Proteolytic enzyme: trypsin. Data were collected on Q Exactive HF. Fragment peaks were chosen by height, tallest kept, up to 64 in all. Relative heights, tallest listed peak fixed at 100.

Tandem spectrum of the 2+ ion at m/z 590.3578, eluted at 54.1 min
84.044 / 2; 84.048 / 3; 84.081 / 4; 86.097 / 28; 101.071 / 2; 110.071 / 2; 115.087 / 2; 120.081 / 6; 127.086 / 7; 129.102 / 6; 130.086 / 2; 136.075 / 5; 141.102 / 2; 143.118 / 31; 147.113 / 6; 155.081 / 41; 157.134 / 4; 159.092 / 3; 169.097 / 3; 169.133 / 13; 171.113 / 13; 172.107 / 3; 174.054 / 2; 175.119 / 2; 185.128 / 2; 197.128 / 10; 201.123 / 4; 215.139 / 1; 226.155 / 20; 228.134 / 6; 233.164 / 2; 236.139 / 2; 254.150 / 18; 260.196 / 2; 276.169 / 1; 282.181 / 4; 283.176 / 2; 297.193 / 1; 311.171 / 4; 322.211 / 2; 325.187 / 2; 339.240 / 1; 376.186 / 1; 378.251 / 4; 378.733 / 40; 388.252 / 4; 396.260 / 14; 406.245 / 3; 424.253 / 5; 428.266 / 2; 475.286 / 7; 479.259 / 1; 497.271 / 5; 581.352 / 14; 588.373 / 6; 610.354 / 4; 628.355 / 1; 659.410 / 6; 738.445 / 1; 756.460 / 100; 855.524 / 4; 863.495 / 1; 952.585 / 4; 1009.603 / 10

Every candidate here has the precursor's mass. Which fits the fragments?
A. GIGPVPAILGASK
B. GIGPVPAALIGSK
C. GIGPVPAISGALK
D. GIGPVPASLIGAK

Answer: C, GIGPVPAISGALK.

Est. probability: 99%
Interpreted peaks:
mz,ion
84.08,imm. K-NH3
86.10,imm. L/I
127.09,GP-CO internal
129.10,y1-H2O
130.09,y1-NH3
141.10,PA-CO internal
143.12,a2
147.11,y1
155.08,GP internal
157.13,AI-CO internal
169.10,PA internal
169.13,PV-CO internal
171.11,b2
185.13,AI internal
197.13,PV internal
201.12,IS internal
228.13,b3
254.15,GPV internal
260.20,y2
282.18,PAI internal
297.19,a4
325.19,b4
378.73,y8 2+
388.25,y4
396.26,a5
406.25,b5-H2O
424.25,b5
428.27,y9 2+
475.29,y5
497.27,PAISGA internal
581.35,p-H2O 2+
588.37,y6
659.41,y7
738.45,y8-H2O
756.46,y8
855.52,y9
952.59,y10
1009.60,y11